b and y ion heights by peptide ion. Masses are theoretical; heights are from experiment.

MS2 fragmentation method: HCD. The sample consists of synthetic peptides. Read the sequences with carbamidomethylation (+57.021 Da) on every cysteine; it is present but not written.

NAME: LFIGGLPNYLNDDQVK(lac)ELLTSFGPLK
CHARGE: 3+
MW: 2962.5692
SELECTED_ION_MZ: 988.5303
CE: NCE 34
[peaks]
147.1128;0.48 = y1
260.1969;0.20 = y2
261.1598;0.58 = b2
357.2496;0.52 = y3
374.2438;0.10 = b3
414.2711;1.00 = y4
431.2653;0.09 = b4
488.2867;0.59 = b5
488.2973;0.59 = y9 2+
561.3395;0.52 = y5
601.3708;0.20 = b6
648.3715;0.50 = y6
749.4192;0.90 = y7
862.5033;0.92 = y8
975.5873;0.63 = y9
1088.6139;0.09 = b10
1104.6299;0.88 = y10
1202.6569;0.10 = b11
1304.7460;0.86 = y11
1403.8145;0.21 = y12
1432.7107;0.13 = b13
1659.8376;0.11 = b15

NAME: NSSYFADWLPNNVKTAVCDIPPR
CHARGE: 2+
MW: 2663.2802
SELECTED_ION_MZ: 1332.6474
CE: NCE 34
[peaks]
175.1190;0.20 = y1
272.1717;0.07 = y2
369.2245;0.73 = y3
482.3085;1.00 = y4
597.3355;0.08 = y5
757.3661;0.12 = y6
927.4717;0.08 = y8
1028.5193;0.13 = y9

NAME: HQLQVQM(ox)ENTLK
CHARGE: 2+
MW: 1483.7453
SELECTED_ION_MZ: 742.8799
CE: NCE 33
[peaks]
147.1128;0.36 = y1
260.1969;0.21 = y2
266.1248;1.00 = b2
361.2445;0.14 = y3
379.2088;0.23 = b3
441.2185;0.08 = b7 2+
475.2875;0.14 = y4
507.2674;0.28 = b4
604.3301;0.09 = y5
606.3358;0.28 = b5
613.2852;0.09 = b10 2+
734.3944;0.28 = b6
751.3655;0.08 = y6
879.4241;0.15 = y7
978.4924;0.19 = y8
1010.4724;0.07 = b8
1106.5510;0.15 = y9
1124.5153;0.06 = b9
1219.6351;0.32 = y10
1347.6937;0.11 = y11

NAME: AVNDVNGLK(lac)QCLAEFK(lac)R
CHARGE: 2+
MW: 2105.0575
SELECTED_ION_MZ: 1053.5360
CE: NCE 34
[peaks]
171.1128;0.73 = b2
175.1190;0.77 = y1
285.1557;0.42 = b3
375.2350;0.29 = y2
400.1827;1.00 = b4
499.2511;0.12 = b5
522.3035;0.69 = y3
651.3461;0.47 = y4
670.3155;0.14 = b7
722.3832;0.61 = y5
835.4672;0.29 = y6
1493.7781;0.23 = y11

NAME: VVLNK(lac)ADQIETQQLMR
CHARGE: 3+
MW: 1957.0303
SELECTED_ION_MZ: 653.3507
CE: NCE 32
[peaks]
175.1190;0.47 = y1
199.1441;0.60 = b2
274.1547;0.01 = y4 2+
306.1594;0.38 = y2
312.2282;0.08 = b3
313.6972;0.09 = b5 2+
338.1840;0.01 = y5 2+
349.2158;0.03 = b6 2+
388.7078;0.04 = y6 2+
406.7292;0.09 = b7 2+
419.2435;0.23 = y3
426.2711;0.13 = b4
453.2291;0.01 = y7 2+
470.7585;0.06 = b8 2+
509.7711;0.01 = y8 2+
547.3021;0.48 = y4
573.8004;0.01 = y9 2+
591.8219;0.02 = b10 2+
626.3872;0.25 = b5
642.3457;0.02 = b11 2+
675.3607;0.34 = y5
697.4243;0.14 = b6
706.3750;0.01 = b12 2+
766.8905;0.01 = y12 2+
770.4043;0.04 = b13 2+
776.4083;0.87 = y6
812.4512;0.16 = b7
823.9120;0.01 = y13 2+
880.4540;0.01 = y14 2+
892.4666;0.01 = b15 2+
905.4509;1.00 = y7
940.5098;0.30 = b8
1018.5350;0.20 = y8
1053.5939;0.08 = b9
1146.5936;0.02 = y9
1182.6365;0.01 = b10
1261.6205;0.09 = y10
1332.6576;0.05 = y11

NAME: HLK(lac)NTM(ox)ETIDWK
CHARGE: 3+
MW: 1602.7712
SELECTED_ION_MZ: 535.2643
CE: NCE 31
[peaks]
147.1128;1.00 = y1
251.1503;0.23 = b2
283.1583;0.07 = b4 2+
333.1921;0.72 = y2
333.6821;0.21 = b5 2+
407.1998;0.04 = b6 2+
448.2191;0.23 = y3
451.2664;0.09 = b3
469.7180;0.01 = y7 2+
471.7211;0.01 = b7 2+
561.3031;0.11 = y4
565.3093;0.21 = b4
636.3005;0.02 = b10 2+
662.3508;0.22 = y5
666.3569;0.10 = b5
729.3401;0.01 = b11 2+
791.3934;0.30 = y6
813.3923;0.07 = b6
938.4288;0.06 = y7
942.4349;0.01 = b7
1039.4764;0.01 = y8

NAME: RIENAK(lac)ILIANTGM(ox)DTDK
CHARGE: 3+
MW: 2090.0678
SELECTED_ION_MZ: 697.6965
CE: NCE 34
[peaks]
147.1128;0.15 = y1
262.1397;0.05 = y2
363.1874;0.08 = y3
392.7192;0.30 = b6 2+
449.2613;0.10 = b7 2+
478.2144;0.08 = y4
505.8033;0.07 = b8 2+
584.3151;0.14 = b5
625.2498;0.08 = y5
682.2712;0.21 = y6
754.3873;0.05 = y13 2+
783.3189;0.17 = y7
784.4312;0.90 = b6
897.3618;0.30 = y8
897.5153;1.00 = b7
911.4485;0.06 = y16 2+
968.3989;0.53 = y9
1010.5993;0.68 = b8
1081.4830;0.29 = y10
1123.6833;0.14 = b9
1194.5671;0.12 = y11
1194.7205;0.05 = b10

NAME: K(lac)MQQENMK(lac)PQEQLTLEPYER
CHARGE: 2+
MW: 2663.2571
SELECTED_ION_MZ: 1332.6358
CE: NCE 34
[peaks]
175.1190;0.18 = y1
332.1638;0.18 = b2
460.2224;0.18 = b3
467.2249;0.07 = y3
564.2776;0.79 = y4
588.2810;0.04 = b4
693.3203;0.25 = y5
694.3209;0.08 = b10 2+
717.3236;0.08 = b5
806.4043;0.11 = y6
831.3665;0.05 = b6
907.4520;0.19 = y7
962.4070;0.07 = b7
1020.5360;0.11 = y8
1148.5946;0.08 = y9
1277.6372;0.08 = y10
1502.7485;1.00 = y12
1702.8646;0.10 = y13

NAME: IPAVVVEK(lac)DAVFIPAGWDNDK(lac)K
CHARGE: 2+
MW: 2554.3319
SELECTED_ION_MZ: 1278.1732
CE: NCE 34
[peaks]
147.1128;0.06 = y1
211.1441;0.10 = b2
282.1812;0.20 = b3
347.2289;0.18 = y2
381.2496;0.24 = b4
480.3181;0.22 = b5
576.2988;0.11 = y4
579.3865;0.09 = b6
691.3257;0.23 = y5
708.4291;0.07 = b7
934.4265;0.22 = y7
1023.5721;0.11 = b9
1094.6093;0.08 = b10
1102.5164;1.00 = y9
1215.6005;0.11 = y10

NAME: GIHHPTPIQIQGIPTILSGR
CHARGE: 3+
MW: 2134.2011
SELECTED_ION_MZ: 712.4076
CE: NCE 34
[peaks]
171.1128;0.04 = b2
175.1190;0.09 = y1
232.1404;0.01 = y2
308.1717;0.05 = b3
319.1725;0.03 = y3
370.6956;0.03 = b7 2+
372.2242;0.08 = y7 2+
427.2376;0.04 = b8 2+
432.2565;0.06 = y4
445.2306;0.12 = b4
457.2769;0.01 = y9 2+
491.2669;0.31 = b9 2+
545.3406;0.06 = y5
547.8089;0.05 = b10 2+
611.8382;0.01 = b11 2+
640.3489;0.09 = b12 2+
643.3311;0.09 = b6
646.3882;0.08 = y6
696.8909;0.01 = b13 2+
743.4410;1.00 = y7
853.4679;0.15 = b8
856.5251;0.03 = y8
913.5466;0.34 = y9
981.5265;0.20 = b9
1041.6051;0.18 = y10
1094.6106;0.07 = b10
1154.6892;0.09 = y11
1222.6691;0.02 = b11
1279.6906;0.07 = b12
1282.7478;0.02 = y12
1392.7747;0.03 = b13

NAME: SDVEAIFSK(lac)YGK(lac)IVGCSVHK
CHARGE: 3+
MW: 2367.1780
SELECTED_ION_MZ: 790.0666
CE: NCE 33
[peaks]
147.1128;0.38 = y1
203.0663;1.00 = b2
284.1717;0.76 = y2
302.1347;0.91 = b3
383.2401;0.12 = y3
431.1772;0.56 = b4
470.2722;0.37 = y4
502.2144;0.95 = b5
525.2611;0.06 = b9 2+
578.8108;0.04 = y10 2+
615.2985;0.29 = b6
687.3243;0.27 = y6
762.3668;0.05 = b7
841.4378;0.03 = b14 2+
1049.5150;0.03 = b9
1156.6143;0.52 = y10

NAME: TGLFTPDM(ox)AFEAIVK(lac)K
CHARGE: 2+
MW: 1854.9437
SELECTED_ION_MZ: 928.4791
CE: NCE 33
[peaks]
147.1128;0.20 = y1
159.0764;0.21 = b2
272.1605;0.96 = b3
347.2289;0.70 = y2
419.2289;0.14 = b4
446.2973;0.46 = y3
520.2766;0.10 = b5
559.3813;0.20 = y4
630.4185;0.30 = y5
668.8445;0.47 = y11 2+
719.3683;0.21 = y12 2+
759.4611;0.23 = y6
906.5295;0.23 = y7
977.5666;0.20 = y8
1124.6021;0.12 = y9
1239.6289;0.14 = y10
1336.6818;1.00 = y11
1437.7294;0.27 = y12
1584.7979;0.07 = y13

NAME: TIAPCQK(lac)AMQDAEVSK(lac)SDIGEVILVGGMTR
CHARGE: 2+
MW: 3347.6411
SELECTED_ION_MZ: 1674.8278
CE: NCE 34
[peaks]
175.1190;0.09 = y1
215.1390;0.05 = b2
276.1666;0.07 = y2
464.2286;0.13 = y4
521.2501;1.00 = y5
620.3185;0.35 = y6
733.4025;0.42 = y7
846.4866;0.28 = y8
945.5550;0.15 = y9
1074.5975;0.07 = y10
1131.6190;0.30 = y11
1244.7031;0.24 = y12
1359.7301;0.08 = y13
1446.7621;0.22 = y14
1646.8782;0.07 = y15
1733.9102;0.27 = y16
1832.9786;0.09 = y17
1962.0212;0.06 = y18

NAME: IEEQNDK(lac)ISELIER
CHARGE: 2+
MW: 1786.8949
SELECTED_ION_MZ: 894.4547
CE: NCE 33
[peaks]
175.1190;0.47 = y1
243.1339;0.61 = b2
304.1616;0.26 = y2
372.1765;0.11 = b3
417.2456;0.18 = y3
500.2351;0.10 = b4
530.3297;0.21 = y4
659.3723;0.14 = y5
746.4043;1.00 = y6
859.4883;0.72 = y7
1059.6045;0.41 = y8
1174.6313;0.30 = y9
1288.6743;0.44 = y10
1416.7329;0.10 = y11
1545.7755;0.28 = y12